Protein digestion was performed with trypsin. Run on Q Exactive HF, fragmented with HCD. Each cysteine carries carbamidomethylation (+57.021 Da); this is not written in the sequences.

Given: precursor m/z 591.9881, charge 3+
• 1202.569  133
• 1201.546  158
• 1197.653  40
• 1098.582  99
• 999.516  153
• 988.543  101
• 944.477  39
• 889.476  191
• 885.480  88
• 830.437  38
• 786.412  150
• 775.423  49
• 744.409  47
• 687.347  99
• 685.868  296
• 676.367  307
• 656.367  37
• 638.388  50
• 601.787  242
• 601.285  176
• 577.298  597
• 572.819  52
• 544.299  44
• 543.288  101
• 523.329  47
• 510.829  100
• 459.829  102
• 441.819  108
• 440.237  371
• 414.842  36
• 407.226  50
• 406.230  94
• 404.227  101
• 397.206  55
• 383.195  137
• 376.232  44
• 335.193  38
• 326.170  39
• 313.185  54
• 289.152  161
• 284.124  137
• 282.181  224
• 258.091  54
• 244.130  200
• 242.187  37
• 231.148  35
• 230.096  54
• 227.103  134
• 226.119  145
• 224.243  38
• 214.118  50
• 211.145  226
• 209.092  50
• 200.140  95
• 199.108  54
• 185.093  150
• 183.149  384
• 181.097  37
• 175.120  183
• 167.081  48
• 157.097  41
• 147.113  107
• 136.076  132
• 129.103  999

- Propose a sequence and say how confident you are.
  KAGFPEGVVNVVHGAHR
Est. probability: 99%

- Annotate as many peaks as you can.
  175.120 = y1 | 440.237 = y4 | 577.298 = y5 | 289.152 = y5 2+ | 676.367 = y6 | 775.423 = y7 | 889.476 = y8 | 988.543 = y9 | 572.819 = y11 2+ | 685.868 = y13 2+ | 200.140 = b2 | 404.227 = b4 | 687.347 = b7 | 786.412 = b8 | 885.480 = b9 | 999.516 = b10 | 1098.582 = b11 | 1197.653 = b12 | 376.232 = a4 | 284.124 = PEG internal | 313.185 = VVN internal | 383.195 = PEGV internal

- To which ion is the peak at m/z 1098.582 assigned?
  The m/z 1098.582 peak is b11, meaning the first 11 residues (KAGFPEGVVNV), charge 1+.

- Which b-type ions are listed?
  b2, b4, b7, b8, b9, b10, b11 and b12.

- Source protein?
  methylmalonate-semialdehyde dehydrogenase (CoA acylating) (VDGE_04128, A0A444S332), residues 275 to 291 (shared; other genes: 1).